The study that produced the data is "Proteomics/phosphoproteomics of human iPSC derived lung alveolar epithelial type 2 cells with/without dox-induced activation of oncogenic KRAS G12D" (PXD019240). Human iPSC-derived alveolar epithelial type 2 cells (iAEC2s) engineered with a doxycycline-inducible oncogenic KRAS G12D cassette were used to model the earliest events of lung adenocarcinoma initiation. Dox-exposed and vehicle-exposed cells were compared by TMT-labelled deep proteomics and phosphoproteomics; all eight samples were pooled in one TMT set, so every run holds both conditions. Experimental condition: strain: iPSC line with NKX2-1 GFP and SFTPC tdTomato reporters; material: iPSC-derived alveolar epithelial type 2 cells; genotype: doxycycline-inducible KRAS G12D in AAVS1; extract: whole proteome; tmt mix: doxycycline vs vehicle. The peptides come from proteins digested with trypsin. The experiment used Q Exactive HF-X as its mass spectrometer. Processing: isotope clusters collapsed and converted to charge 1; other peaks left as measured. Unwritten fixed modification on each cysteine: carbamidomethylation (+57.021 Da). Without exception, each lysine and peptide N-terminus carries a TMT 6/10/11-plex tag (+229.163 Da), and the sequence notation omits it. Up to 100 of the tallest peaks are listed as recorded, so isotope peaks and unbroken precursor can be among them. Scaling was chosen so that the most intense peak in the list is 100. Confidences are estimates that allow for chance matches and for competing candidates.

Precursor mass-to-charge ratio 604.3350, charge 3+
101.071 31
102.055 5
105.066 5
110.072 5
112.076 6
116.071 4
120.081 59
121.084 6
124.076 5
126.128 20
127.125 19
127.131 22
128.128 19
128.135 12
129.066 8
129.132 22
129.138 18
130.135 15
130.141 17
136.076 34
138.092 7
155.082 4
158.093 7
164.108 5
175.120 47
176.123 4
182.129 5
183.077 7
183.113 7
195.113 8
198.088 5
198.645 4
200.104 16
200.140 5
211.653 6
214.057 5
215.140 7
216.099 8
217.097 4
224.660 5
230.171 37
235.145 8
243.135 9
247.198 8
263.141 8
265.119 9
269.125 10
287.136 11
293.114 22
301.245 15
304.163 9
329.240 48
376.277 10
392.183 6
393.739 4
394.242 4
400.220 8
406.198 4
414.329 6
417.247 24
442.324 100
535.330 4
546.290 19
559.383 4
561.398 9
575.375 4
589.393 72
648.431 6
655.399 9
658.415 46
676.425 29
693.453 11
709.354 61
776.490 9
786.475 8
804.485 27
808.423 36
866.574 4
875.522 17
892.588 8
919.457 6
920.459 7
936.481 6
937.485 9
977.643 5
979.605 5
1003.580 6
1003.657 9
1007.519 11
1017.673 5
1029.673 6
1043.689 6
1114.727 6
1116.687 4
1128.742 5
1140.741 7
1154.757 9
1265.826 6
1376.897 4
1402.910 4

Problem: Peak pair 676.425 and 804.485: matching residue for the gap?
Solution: Spacing 128.060 -> glutamine (Q), residue mass 128.059.

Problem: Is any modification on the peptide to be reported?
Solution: None to report.

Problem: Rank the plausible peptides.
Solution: VLFSQAQVYELER
Estimated confidence: 99%

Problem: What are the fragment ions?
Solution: y1 = 175.120 | y2 = 304.163 | y3 = 417.247 | y4 = 546.290 | y5 = 709.354 | y6 = 808.423 | y7 = 936.481 | y8 = 1007.519 | b1 = 329.240 | b2 = 442.324 | b3 = 589.393 | b4 = 676.425 | b5 = 804.485 | b6 = 875.522 | b7 = 1003.580 | y1-NH3 = 158.093 | y2-NH3 = 287.136 | y3-NH3 = 400.220 | y7-NH3 = 919.457 | b4-H2O = 658.415 | b5-H2O = 786.475 | a1 = 301.245 | a2 = 414.329 | a3 = 561.398 | a4 = 648.431 | a5 = 776.490 | internal-SQ-H2O = 198.088 | internal-QA = 200.104 | internal-EL-CO = 215.140 | internal-SQ = 216.099 | internal-VY-CO = 235.145 | internal-EL = 243.135 | internal-VY = 263.141 | internal-YE-CO = 265.119 | internal-YE = 293.114 | internal-VYE = 392.183 | internal-YEL = 406.198 | Imm-Q = 101.071 | Imm-E = 102.055 | Imm-F = 120.081 | Imm-Y = 136.076 | whole tag = 230.171 | tag reporter = 126.128 | tag reporter = 127.125 | tag reporter = 127.131 | tag reporter = 128.128 | tag reporter = 128.135 | tag reporter = 129.132 | tag reporter = 129.138 | tag reporter = 130.135 | tag reporter = 130.141 | Imm-F 13C = 121.084 | y1 13C = 176.123